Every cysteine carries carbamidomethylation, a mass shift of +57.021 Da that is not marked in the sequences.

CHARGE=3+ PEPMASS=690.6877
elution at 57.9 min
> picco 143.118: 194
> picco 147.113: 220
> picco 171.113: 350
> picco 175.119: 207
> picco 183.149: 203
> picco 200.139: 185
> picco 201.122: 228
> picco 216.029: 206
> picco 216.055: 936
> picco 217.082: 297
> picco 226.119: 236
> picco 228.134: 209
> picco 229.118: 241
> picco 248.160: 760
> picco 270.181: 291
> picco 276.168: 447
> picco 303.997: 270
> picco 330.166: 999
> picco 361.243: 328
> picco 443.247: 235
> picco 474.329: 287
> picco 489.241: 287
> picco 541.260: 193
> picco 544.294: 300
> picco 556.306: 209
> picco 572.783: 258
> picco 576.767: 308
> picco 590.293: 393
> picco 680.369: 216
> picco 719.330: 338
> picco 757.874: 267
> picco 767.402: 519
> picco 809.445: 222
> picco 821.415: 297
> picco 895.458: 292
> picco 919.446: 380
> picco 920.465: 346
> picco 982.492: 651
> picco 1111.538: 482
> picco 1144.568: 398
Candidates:
1. AGLSQVPTATPQSLETGEGAR - 0.90
Mods: none | Formula: C86H144N26O33 | Precursor error: +1.1 ppm | Share of listed intensity explained: 20% | Backbone bonds with an ion: 7 of 20 | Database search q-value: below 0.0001 | Protein: Double PHD fingers 3 (DPF3, A0ABI0P5R0) | Protein positions: 54-74 | Organism: Bos taurus
Matched peaks:
mz,ion
175.12,y1
489.24,y5
556.31,b6
572.78,y11++
590.29,y6
719.33,y7
757.87,y15++
919.45,y9
1144.57,y11
Probable co-eluting peptide: GLVESQSSFGTLR (2+, m/z 690.86): b2 171.11, b3 270.18, y6 680.37, y7 767.40, y8 895.46, y9 982.49, y10 1111.54

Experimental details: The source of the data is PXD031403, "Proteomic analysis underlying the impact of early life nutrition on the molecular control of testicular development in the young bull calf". Sample: Bos taurus. The sample: material: testes parenchyma. Digestion was done with trypsin. MS2 spectra: HCD, acquired on Q Exactive.